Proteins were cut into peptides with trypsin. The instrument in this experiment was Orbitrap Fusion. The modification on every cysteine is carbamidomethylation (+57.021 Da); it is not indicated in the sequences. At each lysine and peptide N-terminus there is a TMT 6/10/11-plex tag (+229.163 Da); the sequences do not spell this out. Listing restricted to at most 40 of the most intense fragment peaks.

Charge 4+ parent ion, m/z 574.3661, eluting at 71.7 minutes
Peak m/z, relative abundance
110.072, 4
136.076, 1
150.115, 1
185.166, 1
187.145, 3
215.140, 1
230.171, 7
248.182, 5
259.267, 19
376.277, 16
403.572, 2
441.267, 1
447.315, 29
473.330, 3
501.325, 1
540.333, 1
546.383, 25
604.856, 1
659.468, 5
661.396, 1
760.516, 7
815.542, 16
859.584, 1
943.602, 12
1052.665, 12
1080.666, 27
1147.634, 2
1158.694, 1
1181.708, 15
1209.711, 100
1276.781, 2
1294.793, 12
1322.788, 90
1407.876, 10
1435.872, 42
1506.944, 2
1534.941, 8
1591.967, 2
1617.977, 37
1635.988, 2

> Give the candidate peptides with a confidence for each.
LKDQHELLVTIVAK
Assignment confidence: 99%

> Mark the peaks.
376.277 → y1
447.315 → y2
546.383 → y3
659.468 → y4
760.516 → y5
859.584 → y6
815.542 → b3
943.602 → b4
1080.666 → b5
1209.711 → b6
1322.788 → b7
1435.872 → b8
1534.941 → b9
1635.988 → b10
1617.977 → b10-H2O
1052.665 → a5
1181.708 → a6
1294.793 → a7
1407.876 → a8
1506.944 → a9
187.145 → internal TI-CO
215.140 → internal TI
110.072 → immonium H
230.171 → intact tag